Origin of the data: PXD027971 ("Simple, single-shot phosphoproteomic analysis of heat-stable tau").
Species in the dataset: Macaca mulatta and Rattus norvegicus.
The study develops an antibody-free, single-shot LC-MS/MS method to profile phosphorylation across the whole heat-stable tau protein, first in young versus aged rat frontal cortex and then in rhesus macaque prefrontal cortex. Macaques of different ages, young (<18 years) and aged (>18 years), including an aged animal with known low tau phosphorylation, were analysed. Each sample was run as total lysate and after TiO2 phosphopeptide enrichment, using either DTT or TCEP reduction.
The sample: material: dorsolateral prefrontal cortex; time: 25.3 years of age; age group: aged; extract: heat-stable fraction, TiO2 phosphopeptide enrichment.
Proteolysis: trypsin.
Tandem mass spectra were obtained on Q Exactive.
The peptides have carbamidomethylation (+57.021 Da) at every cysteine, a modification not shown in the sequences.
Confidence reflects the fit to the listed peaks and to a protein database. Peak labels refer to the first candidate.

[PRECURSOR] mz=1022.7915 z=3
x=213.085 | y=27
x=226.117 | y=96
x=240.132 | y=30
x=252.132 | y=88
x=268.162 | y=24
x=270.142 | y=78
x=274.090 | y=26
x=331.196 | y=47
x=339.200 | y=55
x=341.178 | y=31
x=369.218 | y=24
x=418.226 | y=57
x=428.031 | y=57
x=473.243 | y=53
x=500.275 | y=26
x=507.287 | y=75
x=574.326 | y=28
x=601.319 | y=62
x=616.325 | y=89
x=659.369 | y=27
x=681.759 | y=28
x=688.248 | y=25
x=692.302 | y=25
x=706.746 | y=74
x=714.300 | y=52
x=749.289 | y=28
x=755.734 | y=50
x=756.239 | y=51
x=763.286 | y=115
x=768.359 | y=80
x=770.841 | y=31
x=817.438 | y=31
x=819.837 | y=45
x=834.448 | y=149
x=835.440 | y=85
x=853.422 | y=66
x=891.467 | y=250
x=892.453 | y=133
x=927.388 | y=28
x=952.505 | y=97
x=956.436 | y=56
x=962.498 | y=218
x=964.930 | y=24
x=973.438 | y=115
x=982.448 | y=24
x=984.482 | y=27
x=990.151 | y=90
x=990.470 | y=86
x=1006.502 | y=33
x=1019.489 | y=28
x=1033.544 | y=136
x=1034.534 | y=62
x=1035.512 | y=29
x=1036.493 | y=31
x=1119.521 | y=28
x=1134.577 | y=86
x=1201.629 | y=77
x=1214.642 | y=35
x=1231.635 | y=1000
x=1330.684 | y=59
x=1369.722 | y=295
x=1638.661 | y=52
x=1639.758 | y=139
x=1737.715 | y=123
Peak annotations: 1231.635: y12, 891.467: y8, 962.498: y9, 834.448: y7, 1033.544: y10, 892.453: y17-NH3++, 1737.715: b15-H3PO4, 763.286: b13-H3PO4++, 226.117: int AGP, 616.325: y12++, 252.132: int PTA-H2O, 1134.577: y11, 270.142: int PTA, 706.746: b12-H3PO4++, 1034.534: y19-H2O++, 1330.684: y13, 473.243: y9-NH3++, 1638.661: b14-H3PO4, 756.239: b12++ iso1, 755.734: b12++, 819.837: b14-H3PO4++, 341.178: int PTAA, 574.326: y5
Ranked matches:
1. YAAS[Phospho]DS[Phospho]EPERDELLVPTAAGPYATVQR (prob. 85%)
Modified residues: phosphorylation on S4 and phosphorylation on S6
Chemical formula: C126H198N34O51P2
Precursor error: +3.5 ppm
Cleavages seen: 9 of 26
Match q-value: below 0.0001
Precursor neutral mass: 3065.353 Da
Order not fixed by the main ion series: Y1-E12, P21-Y22, A23-R27